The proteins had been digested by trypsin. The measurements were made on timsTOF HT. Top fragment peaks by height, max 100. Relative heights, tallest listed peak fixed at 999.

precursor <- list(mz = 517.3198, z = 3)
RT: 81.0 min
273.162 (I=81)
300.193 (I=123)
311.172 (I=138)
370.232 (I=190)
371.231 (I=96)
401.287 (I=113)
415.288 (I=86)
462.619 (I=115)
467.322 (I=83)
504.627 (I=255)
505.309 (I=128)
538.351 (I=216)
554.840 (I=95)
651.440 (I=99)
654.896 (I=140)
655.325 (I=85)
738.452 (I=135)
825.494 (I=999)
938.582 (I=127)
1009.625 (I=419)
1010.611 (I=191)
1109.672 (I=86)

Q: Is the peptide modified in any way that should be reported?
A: No.

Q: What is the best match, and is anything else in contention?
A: VAASIVAISSIHLLR
P(correct): 99%

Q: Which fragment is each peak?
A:
825.494  y7
1009.625  y9
538.351  y4
654.896  y12^2
311.172  b4-18
738.452  y6
505.309  y9^2
938.582  y8
300.193  internal SIV
401.287  y3
651.440  y5
371.231  internal ASIV
554.840  y10^2

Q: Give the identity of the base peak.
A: Identity of m/z 825.494: y7 - the last 7 residues (SSIHLLR), charge 1+.